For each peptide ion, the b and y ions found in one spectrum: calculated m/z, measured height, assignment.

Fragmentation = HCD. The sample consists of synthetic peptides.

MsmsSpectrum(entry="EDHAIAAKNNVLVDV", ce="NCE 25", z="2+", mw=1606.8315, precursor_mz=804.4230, mz=[118.086,233.113,332.182,382.136,445.266,453.173,532.760,544.334,566.257,582.294,637.294,638.836,682.388,688.370,708.331,745.884,772.420,836.426,900.515,971.552,1042.589,1064.512,1155.673,1163.580,1226.710,1276.664], intensity=[1,12,9,15,9,30,5,2,32,25,19,67,14,100,20,58,2,4,7,9,24,3,13,15,7,11], assignment=["y1","y2","y3","b3","y4","b4","b10^2+","y5","b5","b11^2+","b6","b12^2+","y13^2+","b13^2+","b7","b14^2+","y7","b8","y8","y9","y10","b10","y11","b11","y12","b12"])

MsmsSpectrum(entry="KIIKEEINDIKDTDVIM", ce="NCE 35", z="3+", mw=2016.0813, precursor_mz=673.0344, mz=[150.058,242.186,263.142,355.270,371.229,483.365,542.306,598.848,612.408,662.895,720.409,741.451,770.933,828.446,854.535,877.980,934.522,968.578,1083.604,1196.688], intensity=[100,17,30,16,4,7,10,4,4,4,9,7,8,30,8,17,2,3,12,14], assignment=["y1","b2","y2","b3","b6^2+","b4","b9^2+","b10^2+","b5","b11^2+","b12^2+","b6","b13^2+","b14^2+","b7","b15^2+","b16^2+","b8","b9","b10"])

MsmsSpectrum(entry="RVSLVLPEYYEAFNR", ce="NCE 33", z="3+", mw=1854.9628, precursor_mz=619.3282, mz=[175.119,289.162,334.726,383.253,400.190,436.230,456.293,507.267,555.361,594.770,636.310,668.445,799.373,894.541,962.437,1057.604,1091.479,1188.532,1220.667], intensity=[6,4,1,2,1,15,15,40,68,19,49,100,51,50,44,16,19,29,1], assignment=["y1","y2","b6^2+","b7^2+","y6^2+","y3","b4","y4","b5","y9^2+","y5","b6","y6","b8","y7","b9","y8","y9","b10"])

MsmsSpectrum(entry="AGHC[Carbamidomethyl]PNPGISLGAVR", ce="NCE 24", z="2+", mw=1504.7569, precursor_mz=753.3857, mz=[175.119,266.125,402.246,426.155,523.208,602.362,620.827,637.251,689.356,717.867,869.520,904.409,983.563,1080.616,1104.526,1240.647,1331.652], intensity=[5,24,3,68,2,10,15,14,51,5,20,7,4,100,2,21,2], assignment=["y1","b3","y4","b4","b5","y6","y12^2+","b6","y13^2+","y14^2+","y9","b9","y10","y11","b11","y12","b14"])

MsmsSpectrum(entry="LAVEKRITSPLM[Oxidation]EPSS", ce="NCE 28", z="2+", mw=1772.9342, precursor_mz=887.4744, mz=[185.128,193.082,284.197,290.135,413.239,419.177,499.803,548.330,566.213,604.872,678.389,679.297,681.358,697.436,742.911,745.880,776.349,791.437,795.414,810.520,830.932,834.953,863.382,911.567,964.429,998.599,1095.652,1208.736,1233.614,1355.771,1361.709,1484.814,1490.752], intensity=[11,15,5,100,4,13,2,1,8,7,18,1,7,9,81,4,32,14,9,9,5,17,12,22,3,27,2,19,5,15,4,32,3], assignment=["b2","y2","b3","y3","b4","y4","b9^2+","b10^2+","y5","b11^2+","b12^2+","y6","y12^2+","b6","b13^2+","y13^2+","y7","b14^2+","y14^2+","b7","y15^2+","b15^2+","y8","b8","y9","b9","b10","b11","y11","b12","y12","b13","y13"])

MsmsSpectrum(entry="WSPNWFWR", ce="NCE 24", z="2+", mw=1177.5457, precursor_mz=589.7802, mz=[175.119,274.119,361.198,453.224,496.741,508.267,671.294,694.346,808.389,905.442,992.474], intensity=[5,20,7,100,8,14,2,6,7,62,13], assignment=["y1","b2","y2","y6^2+","y7^2+","y3","b5","y4","y5","y6","y7"])

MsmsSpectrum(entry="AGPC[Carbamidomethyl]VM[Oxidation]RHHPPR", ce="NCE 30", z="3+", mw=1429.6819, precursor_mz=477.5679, mz=[129.066,175.119,185.116,253.645,369.224,400.225,463.210,473.743,506.283,523.277,531.740,603.293,651.819,680.330,925.413], intensity=[21,14,4,32,100,11,4,14,14,36,16,46,57,27,14], assignment=["b2","y1","y3^2+","y4^2+","y3","y6^2+","b8^2+","y7^2+","y4","y8^2+","b9^2+","y9^2+","y10^2+","y11^2+","b8"])

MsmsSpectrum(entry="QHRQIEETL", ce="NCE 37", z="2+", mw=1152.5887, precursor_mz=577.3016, mz=[132.102,233.150,266.125,275.646,332.188,362.192,396.709,422.226,461.230,511.754,550.284,663.369,792.411,888.479,921.454,1025.537], intensity=[75,100,9,10,10,6,18,29,15,25,35,28,60,37,59,12], assignment=["y1","y2","b2","b4^2+","b5^2+","y3","b6^2+","b3","b7^2+","b8^2+","b4","b5","b6","y7","b7","y8"])

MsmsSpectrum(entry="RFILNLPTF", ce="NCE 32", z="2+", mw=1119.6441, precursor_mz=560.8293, mz=[166.086,265.676,267.134,304.177,322.698,364.187,379.240,417.261,477.271,478.290,530.345,644.388,757.472,955.572], intensity=[23,2,23,2,4,73,3,12,5,2,14,74,100,10], assignment=["y1","b4^2+","y2","b2","b5^2+","y3","b6^2+","b3","y4","b8^2+","b4","b5","b6","b8"])

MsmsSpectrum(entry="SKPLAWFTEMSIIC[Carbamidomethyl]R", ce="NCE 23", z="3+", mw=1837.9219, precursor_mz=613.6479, mz=[175.119,216.134,281.163,324.679,335.150,390.199,415.732,426.271,448.234,466.255,497.308,505.244,530.777,561.318,578.778,596.297,639.813,648.350,671.818,683.388,696.355,779.390,812.405,830.456,908.433,931.504,1009.481,1060.546,1191.587,1278.619], intensity=[7,30,6,8,19,20,8,2,82,9,10,14,17,39,8,13,14,100,2,22,2,46,22,16,21,10,20,28,8,9], assignment=["y1","b2","y4^2+","y5^2+","y2","y6^2+","b7^2+","b4","y3","b8^2+","b5","y8^2+","b9^2+","y4","y9^2+","b10^2+","b11^2+","y5","y10^2+","b6","b12^2+","y6","y13^2+","b7","y7","b8","y8","b9","b10","b11"])